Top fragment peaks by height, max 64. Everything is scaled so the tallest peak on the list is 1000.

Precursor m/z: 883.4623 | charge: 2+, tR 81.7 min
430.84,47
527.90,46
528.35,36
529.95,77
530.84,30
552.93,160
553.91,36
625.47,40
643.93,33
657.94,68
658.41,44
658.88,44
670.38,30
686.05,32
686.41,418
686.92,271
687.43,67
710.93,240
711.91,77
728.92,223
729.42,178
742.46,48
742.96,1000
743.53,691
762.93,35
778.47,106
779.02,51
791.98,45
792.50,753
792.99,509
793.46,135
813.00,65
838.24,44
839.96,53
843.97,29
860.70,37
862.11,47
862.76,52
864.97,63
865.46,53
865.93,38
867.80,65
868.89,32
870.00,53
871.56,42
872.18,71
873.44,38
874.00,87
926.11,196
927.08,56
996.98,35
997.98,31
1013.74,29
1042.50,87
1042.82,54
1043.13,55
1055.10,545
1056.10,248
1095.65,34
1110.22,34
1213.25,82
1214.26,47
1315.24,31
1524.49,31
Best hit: [+229.1629]-WHPYLEPYGLVY - 0.99
Chemical formula: C86[13C]4H121N16[15N]O20
Precursor error: +1.3 ppm
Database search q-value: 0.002
Protein match: Chordin-like protein 1 (CHRDL1, Q9BU40)
Position in protein: 50-61
Specificity: one end was not made by the enzyme
Order not shown by the fragments: W1-H2, P3-Y4, P7-Y8
Marked peaks: 552.93: b2, 553.91: b2 M+1, 686.41: b9++, 710.93: y6, 711.91: y6 M+1, 742.96: b10++, 792.50: b11++, 813.00: b4, 839.96: y7, 874.00: parent-H2O++, 926.11: b5, 927.08: b5 M+1, 1055.10: b6, 1056.10: b6 M+1, 1213.25: y10, 1214.26: y10 M+1, 1315.24: b8

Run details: Source species: Homo sapiens. Experimental condition: material: lens capsule; fraction: 29% acetonitrile elution step. The protein sample was treated with trypsin for digestion. The measurements used Orbitrap Fusion as the mass spectrometer and CID for fragmentation. Low-resolution MS/MS; allow 0.5 m/z on fragment masses.